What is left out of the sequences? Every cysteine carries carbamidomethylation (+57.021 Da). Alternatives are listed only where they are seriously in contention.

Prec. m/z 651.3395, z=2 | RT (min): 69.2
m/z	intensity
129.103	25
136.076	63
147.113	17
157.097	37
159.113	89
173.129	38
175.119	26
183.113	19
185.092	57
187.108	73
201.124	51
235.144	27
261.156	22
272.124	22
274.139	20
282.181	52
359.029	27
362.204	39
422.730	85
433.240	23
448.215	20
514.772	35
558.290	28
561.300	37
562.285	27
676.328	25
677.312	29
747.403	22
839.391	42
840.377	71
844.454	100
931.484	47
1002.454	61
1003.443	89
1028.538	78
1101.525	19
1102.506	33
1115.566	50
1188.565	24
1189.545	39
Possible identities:
#1 SVSPSPSVLSEGR, near certain, 99%
Modified residues: none
Molecular formula: C54H92N16O21
Theoretical neutral mass: 1300.6623 Da
Explained intensity: 55%
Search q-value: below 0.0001
Protein: Calcium-dependent secretion activator 2 (CADPS2, Q86UW7)
Organism: Homo sapiens
Residues whose order the peaks leave open: S1-V2, S7-V8, S10-G12
Annotation:
  157.097 internal-SP-CO
  159.113 a2
  173.129 internal-LS-CO
  175.119 y1
  183.113 internal-LS-H2O
  185.092 internal-SP
  187.108 b2
  201.124 internal-LS
  272.124 internal-SPS
  274.139 b3
  422.730 y8++
  448.215 y4
  514.772 y10++
  558.290 y11++
  561.300 y5
  747.403 y7
  844.454 y8
  931.484 y9
  1028.538 y10
  1115.566 y11

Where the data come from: The sample material stems from Homo sapiens. Experimental condition: material: brain tissue; clinical group: idiopathic Parkinson's disease. The protease here was trypsin. Precursors were fragmented using HCD; instrument: Q Exactive HF.